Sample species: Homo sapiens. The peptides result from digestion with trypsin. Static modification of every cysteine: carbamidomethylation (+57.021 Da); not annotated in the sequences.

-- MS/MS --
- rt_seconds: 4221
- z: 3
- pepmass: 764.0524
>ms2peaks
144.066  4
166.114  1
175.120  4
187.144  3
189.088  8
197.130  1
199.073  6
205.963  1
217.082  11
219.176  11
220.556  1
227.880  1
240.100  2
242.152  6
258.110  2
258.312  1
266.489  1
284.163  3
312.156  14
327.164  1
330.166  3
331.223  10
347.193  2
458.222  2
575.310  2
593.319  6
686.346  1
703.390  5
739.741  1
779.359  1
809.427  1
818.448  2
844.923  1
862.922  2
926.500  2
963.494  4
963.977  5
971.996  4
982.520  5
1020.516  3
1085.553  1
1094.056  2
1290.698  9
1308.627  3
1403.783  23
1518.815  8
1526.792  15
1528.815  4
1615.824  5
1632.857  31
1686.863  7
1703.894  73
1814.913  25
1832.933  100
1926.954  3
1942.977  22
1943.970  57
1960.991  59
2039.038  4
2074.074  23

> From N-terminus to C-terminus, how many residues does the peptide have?
The peptide has 19 residues.

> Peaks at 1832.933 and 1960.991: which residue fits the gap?
Here the gap is 128.058, a match for glutamine (Q) with its residue mass of 128.059.

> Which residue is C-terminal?
R, that is, arginine.

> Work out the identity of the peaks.
175.120 is y1 +R | 331.223 is y2 +R | 166.114 is y2²⁺ | 593.319 is y4 +FD | 1290.698 is y10 | 1403.783 is y11 +I | 1518.815 is y12 +D | 1632.857 is y13 +N | 1703.894 is y14 +A | 1832.933 is y15 +E | 1960.991 is y16 +Q | 2074.074 is y17 +L | 217.082 is b2 +DT | 330.166 is b3 +L | 458.222 is b4 +Q | 575.310 is y4-H2O | 1615.824 is y13-NH3 | 1686.863 is y14-NH3 | 1814.913 is y15-H2O | 1942.977 is y16-H2O | 1943.970 is y16-NH3 | 971.996 is y16-H2O²⁺ | 199.073 is b2-H2O | 312.156 is b3-H2O | 189.088 is a2 | 240.100 is int(QE-H2O) | 242.152 is int(LQ) | 258.110 is int(QE)

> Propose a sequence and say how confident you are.
DTLQEANDILNNLKDFDRR
Match confidence: firm, 99%

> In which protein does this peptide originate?
Laminin subunit gamma-1 (LAMC1, P11047), residues 1358 to 1376.

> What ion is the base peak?
The peak at m/z 1832.933 is assigned to y15, which represents the last 15 residues (EANDILNNLKDFDRR), charge 1+.